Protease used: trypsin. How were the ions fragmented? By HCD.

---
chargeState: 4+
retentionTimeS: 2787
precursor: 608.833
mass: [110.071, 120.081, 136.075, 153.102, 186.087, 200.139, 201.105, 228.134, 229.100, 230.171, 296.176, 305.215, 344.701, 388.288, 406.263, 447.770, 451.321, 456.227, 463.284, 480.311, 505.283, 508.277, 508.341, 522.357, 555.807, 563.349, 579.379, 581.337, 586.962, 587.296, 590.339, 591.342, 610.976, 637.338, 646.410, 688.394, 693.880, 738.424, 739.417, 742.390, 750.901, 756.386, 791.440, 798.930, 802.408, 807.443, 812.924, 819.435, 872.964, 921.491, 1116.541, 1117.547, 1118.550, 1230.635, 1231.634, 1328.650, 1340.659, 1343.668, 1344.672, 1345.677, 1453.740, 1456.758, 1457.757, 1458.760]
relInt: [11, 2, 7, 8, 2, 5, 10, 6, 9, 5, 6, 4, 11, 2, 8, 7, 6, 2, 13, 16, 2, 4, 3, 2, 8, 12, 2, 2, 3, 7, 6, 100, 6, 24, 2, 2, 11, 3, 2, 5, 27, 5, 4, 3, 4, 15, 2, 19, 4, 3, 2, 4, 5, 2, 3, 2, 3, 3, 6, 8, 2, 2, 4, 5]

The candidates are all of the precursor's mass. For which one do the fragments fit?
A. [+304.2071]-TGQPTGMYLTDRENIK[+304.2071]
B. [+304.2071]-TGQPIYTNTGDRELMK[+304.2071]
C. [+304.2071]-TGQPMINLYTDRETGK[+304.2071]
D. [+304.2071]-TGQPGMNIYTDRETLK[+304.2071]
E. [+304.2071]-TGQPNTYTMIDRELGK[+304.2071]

Answer: C ([+304.2071]-TGQPMINLYTDRETGK[+304.2071]).

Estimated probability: 0.99
Ion assignments:
* 136.075 = Imm-Y
* 186.087 = internal GQ
* 200.139 = internal IN-CO
* 201.105 = internal PM-CO
* 228.134 = internal IN
* 229.100 = internal PM
* 305.215 = intact tag
* 406.263 = b1
* 447.770 = y5^2+
* 451.321 = y1
* 456.227 = internal PMIN
* 463.284 = b2
* 505.283 = y6^2+
* 508.341 = y2
* 555.807 = y7^2+
* 563.349 = a3
* 591.342 = b3
* 637.338 = y8^2+
* 688.394 = b4
* 693.880 = y9^2+
* 738.424 = y4
* 742.390 = y10-NH3^2+
* 750.901 = y10^2+
* 791.440 = a5
* 798.930 = y11-NH3^2+
* 802.408 = b5-NH3
* 807.443 = y11^2+
* 819.435 = b5
* 872.964 = y12^2+
* 921.491 = y13^2+